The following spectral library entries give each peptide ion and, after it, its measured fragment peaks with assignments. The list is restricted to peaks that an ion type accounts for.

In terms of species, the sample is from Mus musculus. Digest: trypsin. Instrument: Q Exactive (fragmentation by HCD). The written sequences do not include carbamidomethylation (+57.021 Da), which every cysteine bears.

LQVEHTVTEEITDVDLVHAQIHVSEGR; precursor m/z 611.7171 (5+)
215.138 24 IT internal
217.081 25 TD internal
225.122 14 b2-NH3
229.117 15 VE internal
231.096 28 TE internal
232.139 35 y2
237.134 17 VH internal
242.149 48 b2
259.092 18 EE internal
330.128 16 DVD internal
360.139 25 TEE internal
366.176 9 VEH internal
431.177 9 TDVD internal
448.215 45 y4
498.764 19 y9++
520.613 8 y14+++
547.280 44 y5
567.294 100 y10++
592.639 14 y16+++
607.315 8 b5
616.828 30 y11++
673.369 38 y12++
684.341 55 y6
708.369 15 b6
730.881 73 y13++
780.416 56 y14++
797.424 23 y7
807.434 17 b7
837.929 36 y15++
888.452 58 y16++
908.472 17 b8
996.523 52 y9
1133.577 58 y10
1166.568 36 b10
Posterior probability: 99%